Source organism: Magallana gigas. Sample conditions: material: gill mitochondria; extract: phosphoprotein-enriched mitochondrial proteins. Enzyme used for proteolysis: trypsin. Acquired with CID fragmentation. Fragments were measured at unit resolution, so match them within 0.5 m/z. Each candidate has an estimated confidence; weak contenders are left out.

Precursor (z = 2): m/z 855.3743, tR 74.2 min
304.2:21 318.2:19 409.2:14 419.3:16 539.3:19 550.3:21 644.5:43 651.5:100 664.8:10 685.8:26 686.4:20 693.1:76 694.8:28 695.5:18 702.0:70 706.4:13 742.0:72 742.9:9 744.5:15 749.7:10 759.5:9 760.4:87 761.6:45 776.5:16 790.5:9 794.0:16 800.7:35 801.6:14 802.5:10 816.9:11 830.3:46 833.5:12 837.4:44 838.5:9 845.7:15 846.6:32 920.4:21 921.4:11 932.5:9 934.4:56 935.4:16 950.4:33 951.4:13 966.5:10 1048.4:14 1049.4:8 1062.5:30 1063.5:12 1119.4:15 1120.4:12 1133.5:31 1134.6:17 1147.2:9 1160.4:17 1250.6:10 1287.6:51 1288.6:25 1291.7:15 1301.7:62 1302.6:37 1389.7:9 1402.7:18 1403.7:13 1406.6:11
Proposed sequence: FC(cam)TPAAQC(pam)PIMDER (good)
Monoisotopic mass: 1708.7371 Da
Bond coverage: 9 of 13
Neutral mass: 1708.734 Da
Order not fixed by the main ion series: F1-C2, P4-A5, P9-I10, E13-R14
Peak identities:
304.2,y2
409.2,b3
419.3,y3
550.3,y4
651.5,y11(2+)
702.0,y12(2+)
760.4,y6
761.6,y6 isotope
776.5,b7
846.6,prec-H2O(2+)
934.4,y7
935.4,y7 isotope
950.4,b8
951.4,b8 isotope
1062.5,y8
1063.5,y8 isotope
1133.5,y9
1134.6,y9 isotope
1160.4,b10
1291.7,b11
1301.7,y11
1302.6,y11 isotope
1402.7,y12
1403.7,y12 isotope
1406.6,b12